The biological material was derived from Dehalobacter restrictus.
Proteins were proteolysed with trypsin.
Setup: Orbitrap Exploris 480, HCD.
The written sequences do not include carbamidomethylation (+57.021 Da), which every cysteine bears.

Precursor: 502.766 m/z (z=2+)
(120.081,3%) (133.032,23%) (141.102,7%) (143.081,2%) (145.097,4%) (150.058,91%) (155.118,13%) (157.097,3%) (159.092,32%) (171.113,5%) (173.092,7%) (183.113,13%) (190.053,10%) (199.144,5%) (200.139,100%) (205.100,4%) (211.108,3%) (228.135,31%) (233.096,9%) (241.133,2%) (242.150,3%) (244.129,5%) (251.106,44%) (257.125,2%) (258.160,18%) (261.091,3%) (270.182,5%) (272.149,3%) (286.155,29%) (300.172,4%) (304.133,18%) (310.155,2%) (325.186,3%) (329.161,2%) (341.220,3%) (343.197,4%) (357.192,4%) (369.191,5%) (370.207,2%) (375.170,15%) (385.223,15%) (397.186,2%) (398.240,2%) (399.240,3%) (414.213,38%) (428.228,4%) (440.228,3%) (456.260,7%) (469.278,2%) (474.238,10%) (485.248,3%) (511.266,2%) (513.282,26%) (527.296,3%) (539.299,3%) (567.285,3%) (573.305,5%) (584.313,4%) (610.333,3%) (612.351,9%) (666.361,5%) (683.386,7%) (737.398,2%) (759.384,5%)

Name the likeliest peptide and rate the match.
NIWVVAATM, near certain

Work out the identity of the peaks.
143.081 internal AA; 145.097 internal AT-28; 150.058 y1; 159.092 imm W; 171.113 internal VA; 173.092 internal AT; 199.144 internal VV; 200.139 a2; 211.108 b2-17; 228.135 b2; 233.096 y2-18; 242.150 internal VAA; 244.129 internal AAT; 251.106 y2; 258.160 internal WV-28; 270.182 internal VVA; 286.155 internal WV; 300.172 internal IW; 304.133 y3-18; 341.220 internal VVAA; 343.197 internal VAAT; 375.170 y4-18; 385.223 internal WVV; 397.186 b3-17; 399.240 internal IWV; 414.213 b3; 456.260 internal WVVA; 474.238 y5-18; 513.282 b4; 573.305 y6-18; 612.351 b5; 666.361 b6-17; 683.386 b6; 737.398 b7-17; 759.384 y7-18